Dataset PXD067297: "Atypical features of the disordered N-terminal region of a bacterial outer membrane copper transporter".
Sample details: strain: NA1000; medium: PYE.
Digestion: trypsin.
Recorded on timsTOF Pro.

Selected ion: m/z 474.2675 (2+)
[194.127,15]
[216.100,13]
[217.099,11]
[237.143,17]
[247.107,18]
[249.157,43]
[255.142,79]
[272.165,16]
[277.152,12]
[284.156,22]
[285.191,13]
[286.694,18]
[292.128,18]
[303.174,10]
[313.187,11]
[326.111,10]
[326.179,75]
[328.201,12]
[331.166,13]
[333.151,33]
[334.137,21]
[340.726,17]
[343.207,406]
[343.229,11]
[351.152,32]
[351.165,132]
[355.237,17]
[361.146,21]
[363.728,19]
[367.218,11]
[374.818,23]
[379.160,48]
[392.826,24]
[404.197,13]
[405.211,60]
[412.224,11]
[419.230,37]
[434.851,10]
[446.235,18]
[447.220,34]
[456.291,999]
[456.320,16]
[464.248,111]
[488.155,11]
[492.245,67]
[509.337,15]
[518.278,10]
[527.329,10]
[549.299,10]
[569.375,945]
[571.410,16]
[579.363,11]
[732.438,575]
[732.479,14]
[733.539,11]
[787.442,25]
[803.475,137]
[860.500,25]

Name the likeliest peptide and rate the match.
SGAYLIAPR
Match confidence: 0.99

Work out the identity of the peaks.
y(4) (456.291) | y(5) (569.375) | y(6) (732.438) | y(3) (343.207) | y(7) (803.475) | a(4) (351.165) | a(5) (464.248) | y(2)-NH3 (255.142) | y(3)-NH3 (326.179) | b(5) (492.245) | int GAYL (405.211) | b(4) (379.160) | int YL-CO (249.157) | y(8) (860.500) | b(4)-H2O (361.146) | int GAY (292.128) | y(5)++ (285.191) | b(3) (216.100) | int YL (277.152)